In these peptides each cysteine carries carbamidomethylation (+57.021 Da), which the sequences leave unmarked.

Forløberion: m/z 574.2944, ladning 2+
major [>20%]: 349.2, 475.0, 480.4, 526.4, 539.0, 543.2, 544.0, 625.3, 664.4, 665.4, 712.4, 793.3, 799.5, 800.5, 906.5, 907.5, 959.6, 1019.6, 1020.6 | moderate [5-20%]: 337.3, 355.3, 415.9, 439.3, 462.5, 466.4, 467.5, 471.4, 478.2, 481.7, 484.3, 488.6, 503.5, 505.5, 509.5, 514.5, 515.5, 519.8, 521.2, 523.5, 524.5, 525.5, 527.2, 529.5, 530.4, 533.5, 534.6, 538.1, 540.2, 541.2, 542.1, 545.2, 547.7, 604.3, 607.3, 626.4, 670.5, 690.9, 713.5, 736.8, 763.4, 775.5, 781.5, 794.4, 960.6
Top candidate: KLLEGEECR(me) [90%]
PTMs: methylation on R9; Chemical formula: C47H82N14O17S; Calculated mass: 1146.5703 Da; Precursor error: +3.4 ppm; Bonds covered: 8 of 8; Precursor neutral mass: 1146.574 Da; Order not shown by the fragments: none
Explained peaks: b_3-18 (337.3) | y_2 (349.2) | b_3 (355.3) | b_4-18 (466.4) | y_3 (478.2) | b_8^2 (480.4) | b_4 (484.3) | y_4 (607.3) | y_5 (664.4) | y_5 13C (665.4) | b_6 (670.5) | b_7-18 (781.5) | y_6 (793.3) | y_6 13C (794.4) | b_7 (799.5) | b_7 13C (800.5) | y_7 (906.5) | y_7 13C (907.5) | b_8 (959.6) | b_8 13C (960.6) | y_8 (1019.6) | y_8 13C (1020.6)

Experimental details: Organism of origin: Arabidopsis thaliana. Sample details: strain: Col-0; material: whole seedlings; genotype: overexpression of GFP-MRF7; treatment: GFP-Trap pull-down; time: 2 weeks; medium: half-strength MS agar; extract: GFP-Trap co-immunoprecipitate, in-gel trypsin digest. Protein cleavage by trypsin. For these measurements the instrument was LTQ Orbitrap Velos and fragmentation was done by CID. Fragment m/z values are accurate only to about 0.5.